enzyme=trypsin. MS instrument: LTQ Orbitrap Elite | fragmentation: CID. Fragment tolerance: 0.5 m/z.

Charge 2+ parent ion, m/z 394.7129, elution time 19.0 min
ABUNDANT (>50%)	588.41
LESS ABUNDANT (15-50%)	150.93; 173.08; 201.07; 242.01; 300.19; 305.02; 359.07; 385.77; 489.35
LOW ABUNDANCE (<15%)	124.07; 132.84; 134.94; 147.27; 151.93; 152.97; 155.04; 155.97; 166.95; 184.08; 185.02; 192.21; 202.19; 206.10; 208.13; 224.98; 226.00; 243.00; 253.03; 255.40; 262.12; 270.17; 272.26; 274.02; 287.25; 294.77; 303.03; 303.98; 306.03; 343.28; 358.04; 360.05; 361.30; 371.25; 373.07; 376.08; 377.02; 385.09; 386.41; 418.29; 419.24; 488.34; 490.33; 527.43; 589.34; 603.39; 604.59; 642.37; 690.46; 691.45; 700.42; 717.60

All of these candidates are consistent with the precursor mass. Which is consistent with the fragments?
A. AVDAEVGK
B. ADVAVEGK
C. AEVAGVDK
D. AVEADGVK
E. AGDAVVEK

C, sequence AEVAGVDK.

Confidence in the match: confident, 99%
Labelled peaks: a2 173.08 | b2 201.07 | a3 272.26 | y6++ 294.77 | b3 300.19 | b4 371.25 | precursor-H2O++ 385.77 | y4 418.29 | y4 isotope 419.24 | y5 489.35 | y5 isotope 490.33 | y6 588.41 | y6 isotope 589.34